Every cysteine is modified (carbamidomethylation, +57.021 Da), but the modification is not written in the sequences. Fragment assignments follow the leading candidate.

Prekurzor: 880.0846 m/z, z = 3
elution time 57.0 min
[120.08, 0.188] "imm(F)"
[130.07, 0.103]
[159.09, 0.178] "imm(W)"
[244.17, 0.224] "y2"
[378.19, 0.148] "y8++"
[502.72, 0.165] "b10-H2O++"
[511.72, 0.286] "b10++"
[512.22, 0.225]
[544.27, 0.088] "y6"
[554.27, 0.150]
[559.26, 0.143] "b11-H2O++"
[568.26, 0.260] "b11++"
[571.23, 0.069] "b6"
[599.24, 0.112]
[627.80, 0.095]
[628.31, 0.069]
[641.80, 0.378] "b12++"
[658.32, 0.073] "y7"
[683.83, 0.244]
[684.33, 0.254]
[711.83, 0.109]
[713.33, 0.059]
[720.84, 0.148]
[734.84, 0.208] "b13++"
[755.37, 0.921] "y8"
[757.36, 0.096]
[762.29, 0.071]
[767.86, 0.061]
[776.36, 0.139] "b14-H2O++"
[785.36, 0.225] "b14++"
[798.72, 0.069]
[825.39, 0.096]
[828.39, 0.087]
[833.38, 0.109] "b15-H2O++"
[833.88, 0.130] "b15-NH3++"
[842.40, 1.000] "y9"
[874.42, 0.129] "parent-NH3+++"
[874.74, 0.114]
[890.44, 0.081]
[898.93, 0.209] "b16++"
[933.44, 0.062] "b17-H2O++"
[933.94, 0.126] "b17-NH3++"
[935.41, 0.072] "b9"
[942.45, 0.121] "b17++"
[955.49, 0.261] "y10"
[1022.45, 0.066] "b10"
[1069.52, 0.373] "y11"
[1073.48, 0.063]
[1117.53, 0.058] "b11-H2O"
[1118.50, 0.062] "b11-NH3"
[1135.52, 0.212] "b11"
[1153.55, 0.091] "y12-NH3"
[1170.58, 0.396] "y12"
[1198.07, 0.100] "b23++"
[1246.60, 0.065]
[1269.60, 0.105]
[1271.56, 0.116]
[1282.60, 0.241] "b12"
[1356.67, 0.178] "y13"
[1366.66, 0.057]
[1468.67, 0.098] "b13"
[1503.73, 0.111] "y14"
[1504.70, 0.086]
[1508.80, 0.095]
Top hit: FN(deam)GGGHINHSIFWTNLSPNGGGEPK [95%]
Modified residues: deamidation on N2 | Chemical formula: C118H168N34O36 | Monoisotopic mass: 2637.2360 Da | Share of listed intensity explained: 74% | Bond coverage: 13 of 24 | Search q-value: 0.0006 | Protein: Superoxide dismutase [Mn], mitochondrial (SOD2, P04179) | Location: 90-114 | Observed mass: 2637.232 Da

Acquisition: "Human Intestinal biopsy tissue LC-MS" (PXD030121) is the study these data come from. Sample source (organism): Homo sapiens. Sample conditions: material: colon biopsy tissue; clinical group: severe ulcerative colitis; treatment: none (no infliximab history). Proteins were digested with trypsin. Acquired on Orbitrap Exploris 480 with HCD.